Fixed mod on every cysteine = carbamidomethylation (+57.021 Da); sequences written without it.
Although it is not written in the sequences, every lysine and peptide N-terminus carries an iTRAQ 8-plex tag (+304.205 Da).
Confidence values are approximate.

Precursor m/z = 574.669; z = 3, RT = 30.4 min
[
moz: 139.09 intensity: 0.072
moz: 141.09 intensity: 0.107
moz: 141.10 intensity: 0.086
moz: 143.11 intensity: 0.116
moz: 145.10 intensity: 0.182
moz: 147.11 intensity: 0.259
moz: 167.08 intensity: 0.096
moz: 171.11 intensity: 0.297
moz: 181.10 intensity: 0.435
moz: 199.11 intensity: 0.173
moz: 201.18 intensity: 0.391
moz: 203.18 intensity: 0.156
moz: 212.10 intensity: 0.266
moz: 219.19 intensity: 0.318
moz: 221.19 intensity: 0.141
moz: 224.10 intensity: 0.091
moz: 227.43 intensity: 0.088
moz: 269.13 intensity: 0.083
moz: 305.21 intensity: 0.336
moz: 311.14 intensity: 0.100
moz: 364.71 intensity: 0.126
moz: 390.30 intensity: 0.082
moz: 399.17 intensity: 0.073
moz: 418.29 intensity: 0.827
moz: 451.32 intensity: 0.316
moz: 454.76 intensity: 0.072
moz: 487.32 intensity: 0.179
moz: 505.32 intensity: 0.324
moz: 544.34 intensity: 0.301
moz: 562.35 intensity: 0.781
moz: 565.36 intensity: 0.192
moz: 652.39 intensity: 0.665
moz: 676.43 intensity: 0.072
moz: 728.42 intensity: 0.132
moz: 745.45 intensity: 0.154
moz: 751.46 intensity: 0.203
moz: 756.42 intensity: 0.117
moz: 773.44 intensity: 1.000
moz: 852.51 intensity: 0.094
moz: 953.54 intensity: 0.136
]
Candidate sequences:
1. LSGPNPTVSNK (99%)
Explained intensity: 71%; Cleavages seen: 9 of 10; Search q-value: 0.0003; Measured neutral mass: 1720.985 Da
Peak annotations:
  171.11 PT-CO internal
  181.10 PT-H2O internal
  199.11 PT internal
  212.10 PN internal
  305.21 cleaved tag
  390.30 a1
  418.29 b1
  451.32 y1
  487.32 b2-H2O
  505.32 b2
  544.34 b3-H2O
  562.35 b3
  565.36 y2
  652.39 y3
  745.45 a5
  751.46 y4
  756.42 b5-NH3
  773.44 b5
  852.51 y5
  953.54 b7-H2O

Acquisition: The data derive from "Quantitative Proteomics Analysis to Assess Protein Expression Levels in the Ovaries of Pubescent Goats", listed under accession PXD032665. The sample was obtained from Capra hircus. Sample conditions: strain: Anhui white goat; material: ovary; itraq mix: prepubertal and pubertal ovaries. Peptides were generated by digestion with trypsin. What were the spectra measured on? Q Exactive HF.